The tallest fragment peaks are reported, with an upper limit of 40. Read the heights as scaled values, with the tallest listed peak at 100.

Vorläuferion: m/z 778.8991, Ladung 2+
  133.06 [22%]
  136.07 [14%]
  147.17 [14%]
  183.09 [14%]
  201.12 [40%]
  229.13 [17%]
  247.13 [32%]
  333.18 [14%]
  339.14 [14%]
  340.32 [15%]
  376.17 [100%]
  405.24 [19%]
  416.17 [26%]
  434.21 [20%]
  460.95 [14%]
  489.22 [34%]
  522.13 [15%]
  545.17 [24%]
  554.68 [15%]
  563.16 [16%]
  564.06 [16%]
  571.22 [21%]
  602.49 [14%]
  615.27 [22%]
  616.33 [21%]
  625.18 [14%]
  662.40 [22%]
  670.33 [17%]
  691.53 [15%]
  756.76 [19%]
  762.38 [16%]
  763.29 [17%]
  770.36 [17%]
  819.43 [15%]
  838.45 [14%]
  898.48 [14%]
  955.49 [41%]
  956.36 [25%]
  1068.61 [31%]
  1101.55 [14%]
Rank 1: (fo)-FAELLGEVVHADTK (prob. 0.85)
Chemical formula: C70H109N17O23
Precursor mass error: -2.9 ppm
Matched intensity: 47%
Backbone bonds with an ion: 10 of 13
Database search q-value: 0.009
From protein: Rubrerythrin (Ccel_0902, B8I8P1)
Organism: Ruminiclostridium cellulolyticum
Observed mass: 1555.784 Da
Stretches of unproven order: E7-V8, A11-T13
Fragment assignments: 376.17 b3 | 955.49 y9 | 489.22 b4 | 247.13 b2 | 1068.61 y10 | 416.17 y4-H2O | 956.36 y9 M+1 | 571.22 y5 | 434.21 y4 | 229.13 b2-H2O | 670.33 y6 | 691.53 y13 2+ | 147.17 y1 | 898.48 y8

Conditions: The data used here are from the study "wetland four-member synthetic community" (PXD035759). The sample: organism: Ruminiclostridium cellulolyticum + Desulfovibrio vulgaris + Methanospirillum hungatei + Methanosaeta concilii; strain: H10 + Hildenborough + JF-1 + GP6; material: cells (quad-culture cell pellet); medium: modified VM medium with 10 g/L cellulose. The proteins were cleaved with trypsin. Recorded with HCD fragmentation (instrument: LTQ Orbitrap Elite). Expect fragment mass errors of up to 0.5 m/z.